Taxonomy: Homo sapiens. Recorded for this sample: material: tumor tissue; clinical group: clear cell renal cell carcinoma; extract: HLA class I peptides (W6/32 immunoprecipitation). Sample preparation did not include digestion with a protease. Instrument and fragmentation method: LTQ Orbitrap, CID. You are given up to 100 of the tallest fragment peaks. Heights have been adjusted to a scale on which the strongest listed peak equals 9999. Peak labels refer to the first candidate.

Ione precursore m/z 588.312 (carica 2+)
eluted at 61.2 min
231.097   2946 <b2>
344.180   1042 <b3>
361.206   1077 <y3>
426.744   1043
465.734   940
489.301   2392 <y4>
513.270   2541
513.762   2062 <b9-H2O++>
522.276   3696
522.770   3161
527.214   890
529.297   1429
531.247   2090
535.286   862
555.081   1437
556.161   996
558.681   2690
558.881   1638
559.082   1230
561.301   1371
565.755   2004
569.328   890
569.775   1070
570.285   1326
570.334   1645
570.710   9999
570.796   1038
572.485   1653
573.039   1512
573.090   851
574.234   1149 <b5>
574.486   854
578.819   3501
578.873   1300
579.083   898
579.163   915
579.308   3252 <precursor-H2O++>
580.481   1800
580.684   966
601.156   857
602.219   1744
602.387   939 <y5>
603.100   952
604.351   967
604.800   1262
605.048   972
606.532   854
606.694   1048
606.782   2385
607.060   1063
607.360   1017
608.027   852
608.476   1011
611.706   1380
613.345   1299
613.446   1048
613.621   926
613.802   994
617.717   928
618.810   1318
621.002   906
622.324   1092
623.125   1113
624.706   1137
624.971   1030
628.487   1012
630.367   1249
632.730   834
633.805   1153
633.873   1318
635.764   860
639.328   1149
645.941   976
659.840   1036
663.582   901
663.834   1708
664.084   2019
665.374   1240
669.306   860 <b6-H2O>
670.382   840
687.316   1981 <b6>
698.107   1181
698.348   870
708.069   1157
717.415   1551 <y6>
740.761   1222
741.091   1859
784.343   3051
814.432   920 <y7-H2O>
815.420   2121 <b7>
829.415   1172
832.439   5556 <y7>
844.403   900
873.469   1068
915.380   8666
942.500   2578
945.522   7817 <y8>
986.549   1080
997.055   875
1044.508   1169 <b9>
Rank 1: TEIDDLKTQL (0.99)
Modifications: none
Chemical formula: C50H86N12O20
Share of listed intensity explained: 22%
Bond coverage: 7 of 9
Measured neutral mass: 1174.609 Da